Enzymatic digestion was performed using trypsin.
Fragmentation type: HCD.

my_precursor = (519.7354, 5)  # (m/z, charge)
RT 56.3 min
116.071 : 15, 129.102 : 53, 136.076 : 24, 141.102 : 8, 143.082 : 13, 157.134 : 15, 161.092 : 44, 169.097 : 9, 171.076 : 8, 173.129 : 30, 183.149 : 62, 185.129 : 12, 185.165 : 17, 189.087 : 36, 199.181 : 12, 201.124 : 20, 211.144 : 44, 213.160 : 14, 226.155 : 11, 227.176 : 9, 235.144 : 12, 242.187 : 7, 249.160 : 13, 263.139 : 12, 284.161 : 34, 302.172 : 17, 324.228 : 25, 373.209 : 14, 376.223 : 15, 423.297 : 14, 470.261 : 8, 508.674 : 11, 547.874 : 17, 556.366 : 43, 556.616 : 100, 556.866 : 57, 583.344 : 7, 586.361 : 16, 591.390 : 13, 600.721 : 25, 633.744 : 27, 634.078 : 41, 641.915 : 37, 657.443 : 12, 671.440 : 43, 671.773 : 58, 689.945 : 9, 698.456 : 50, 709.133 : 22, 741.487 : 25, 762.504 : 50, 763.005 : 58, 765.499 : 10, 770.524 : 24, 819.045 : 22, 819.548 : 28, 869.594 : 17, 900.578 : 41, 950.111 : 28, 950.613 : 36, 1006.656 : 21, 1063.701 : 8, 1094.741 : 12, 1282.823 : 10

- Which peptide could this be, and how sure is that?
  1. TSLAPIIVYIKITSPKVLQRLIK, 99%

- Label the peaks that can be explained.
  183.149	internal-PI-CO
671.773	y17+++ M+1
763.005	y13++ M+1
129.102	y1-H2O+
762.504	y13++
698.456	y12++
211.144	internal-PI
161.092	a2+
671.440	y17+++
634.078	y16+++ M+1
900.578	y15++
641.915	y11++
189.087	b2+
950.613	y16++ M+1
284.161	b3-H2O+
173.129	internal-SL-CO
950.111	y16++
819.548	y14++ M+1
633.744	y16+++
324.228	internal-PII
741.487	y19+++
600.721	y15+++
136.076	imm(Y)
770.524	y6+
819.045	y14++
709.133	y18+++
1006.656	y17++
201.124	internal-SL
869.594	y7+
302.172	b3+
547.874	y9++
185.165	internal-IV-CO
586.361	internal-PIIVY
157.134	internal-LA-CO
376.223	internal-IVY
423.297	internal-PIIV
373.209	b4+
213.160	internal-IV
591.390	y10++
1094.741	y9+
657.443	y5+
263.139	internal-VY
185.129	internal-LA
235.144	internal-VY-CO
199.181	internal-II-CO
226.155	internal-PK
508.674	y13+++
1282.823	y11+
169.097	internal-AP
227.176	internal-II
689.945	y12-NH3++
171.076	b2-H2O+
141.102	internal-AP-CO
470.261	b5+
583.344	b6+
242.187	y2-H2O+

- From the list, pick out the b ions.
  b2, b3, b4, b5 and b6.

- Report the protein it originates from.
  Voltage-dependent L-type calcium channel subunit beta-1 (CACNB1, Q02641), residues 335 to 357.

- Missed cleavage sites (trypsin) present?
  3, located after K11, K16 and R20.